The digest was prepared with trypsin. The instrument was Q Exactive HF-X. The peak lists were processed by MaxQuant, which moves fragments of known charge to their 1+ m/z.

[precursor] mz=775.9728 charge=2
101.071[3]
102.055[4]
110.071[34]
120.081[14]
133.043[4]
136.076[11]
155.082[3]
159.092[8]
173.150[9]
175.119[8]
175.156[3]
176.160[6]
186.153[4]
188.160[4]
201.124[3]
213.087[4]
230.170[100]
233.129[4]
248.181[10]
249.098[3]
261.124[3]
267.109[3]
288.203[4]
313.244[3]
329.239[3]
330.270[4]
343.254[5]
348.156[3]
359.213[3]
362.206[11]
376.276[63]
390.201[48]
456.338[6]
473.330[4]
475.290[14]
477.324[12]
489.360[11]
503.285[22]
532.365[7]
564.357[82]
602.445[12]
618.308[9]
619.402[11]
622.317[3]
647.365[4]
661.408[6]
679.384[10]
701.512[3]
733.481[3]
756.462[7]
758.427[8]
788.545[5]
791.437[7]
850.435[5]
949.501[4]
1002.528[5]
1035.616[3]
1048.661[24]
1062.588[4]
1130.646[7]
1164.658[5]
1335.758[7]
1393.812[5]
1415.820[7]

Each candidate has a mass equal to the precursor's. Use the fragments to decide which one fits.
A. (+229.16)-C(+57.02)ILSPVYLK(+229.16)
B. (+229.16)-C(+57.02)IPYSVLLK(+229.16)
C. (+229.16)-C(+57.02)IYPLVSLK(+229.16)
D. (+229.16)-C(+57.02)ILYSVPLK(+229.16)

B, (+229.16)-C(+57.02)IPYSVLLK(+229.16).

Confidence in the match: near certain, 99%
Annotated peaks:
imm C(cam)	133.043
imm Y	136.076
tag ion	230.170
int. PYS	348.156
a1	362.206
y1	376.276
b1	390.201
a2	475.290
y2	489.360
b2	503.285
y3	602.445
y4	701.512
y5	788.545
b5	850.435
b6	949.501
y7	1048.661
b7	1062.588